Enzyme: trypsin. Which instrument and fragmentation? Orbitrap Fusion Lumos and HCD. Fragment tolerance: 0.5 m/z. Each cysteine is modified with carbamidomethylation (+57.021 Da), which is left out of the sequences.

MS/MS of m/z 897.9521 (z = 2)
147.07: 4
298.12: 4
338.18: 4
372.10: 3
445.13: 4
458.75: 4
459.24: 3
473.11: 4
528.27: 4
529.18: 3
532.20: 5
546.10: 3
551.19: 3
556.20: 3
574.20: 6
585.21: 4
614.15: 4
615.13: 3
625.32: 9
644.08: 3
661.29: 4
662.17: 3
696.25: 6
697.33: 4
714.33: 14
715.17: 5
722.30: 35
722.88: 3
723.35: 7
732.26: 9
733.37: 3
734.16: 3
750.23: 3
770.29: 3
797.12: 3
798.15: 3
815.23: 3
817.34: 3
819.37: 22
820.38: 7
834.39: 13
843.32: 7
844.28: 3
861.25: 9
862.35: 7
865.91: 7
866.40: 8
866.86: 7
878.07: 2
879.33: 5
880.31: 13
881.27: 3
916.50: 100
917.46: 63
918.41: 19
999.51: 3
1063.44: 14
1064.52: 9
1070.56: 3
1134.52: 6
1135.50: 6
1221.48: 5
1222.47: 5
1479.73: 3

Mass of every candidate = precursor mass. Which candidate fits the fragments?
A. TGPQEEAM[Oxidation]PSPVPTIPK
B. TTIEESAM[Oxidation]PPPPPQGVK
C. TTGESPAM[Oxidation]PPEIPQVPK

Answer: B
Looking at matched b and y ions, we get 4 for A, 18 for B and 4 for C.

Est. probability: 99%
Peak labels:
147.07,y1
298.12,b3-H2O
445.13,b4
458.75,y9^2
528.27,y5
532.20,y10^2
546.10,a5
556.20,b5-H2O
574.20,b5
625.32,y6
661.29,b6
714.33,b7-H2O
715.17,b7-H2O M+1
722.30,y7
732.26,b7
733.37,b7 M+1
819.37,y8
820.38,y8 M+1
861.25,b8-H2O
879.33,b8
916.50,y9
917.46,y9 M+1
1063.44,y10
1064.52,y10 M+1
1134.52,y11
1221.48,y12
1479.73,y14